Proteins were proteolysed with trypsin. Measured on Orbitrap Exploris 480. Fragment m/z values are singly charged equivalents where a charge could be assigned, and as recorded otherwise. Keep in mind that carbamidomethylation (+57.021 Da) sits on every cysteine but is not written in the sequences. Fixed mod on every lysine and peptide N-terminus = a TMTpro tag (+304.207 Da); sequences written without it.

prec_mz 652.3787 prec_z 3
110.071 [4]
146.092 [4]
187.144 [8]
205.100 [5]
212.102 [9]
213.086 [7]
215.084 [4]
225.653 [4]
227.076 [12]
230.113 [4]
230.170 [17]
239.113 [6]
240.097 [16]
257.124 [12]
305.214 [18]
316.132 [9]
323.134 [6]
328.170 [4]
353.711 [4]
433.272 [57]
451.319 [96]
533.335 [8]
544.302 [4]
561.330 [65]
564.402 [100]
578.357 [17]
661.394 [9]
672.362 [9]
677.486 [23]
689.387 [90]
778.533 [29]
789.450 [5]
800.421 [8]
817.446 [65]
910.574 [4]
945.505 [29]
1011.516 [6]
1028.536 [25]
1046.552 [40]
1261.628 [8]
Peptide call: QQQQQTMTLLK
Confidence: 0.99
Mods: only the fixed ones
Elemental formula: C72[13C]14H149N19[15N]4O25S
Theoretical neutral mass: 1954.1167 Da
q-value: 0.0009
Measured neutral mass: 1954.114 Da
Order not shown by the fragments: none
Peaks accounted for: 212.102 (internal QT-H2O), 230.113 (internal QT), 257.124 (internal QQ), 305.214 (whole tag), 433.272 (b1), 451.319 (y1), 533.335 (a2), 544.302 (b2-NH3), 561.330 (b2), 564.402 (y2), 661.394 (a3), 672.362 (b3-NH3), 677.486 (y3), 689.387 (b3), 778.533 (y4), 789.450 (a4), 800.421 (b4-NH3), 817.446 (b4), 945.505 (b5), 1028.536 (b6-H2O), 1046.552 (b6)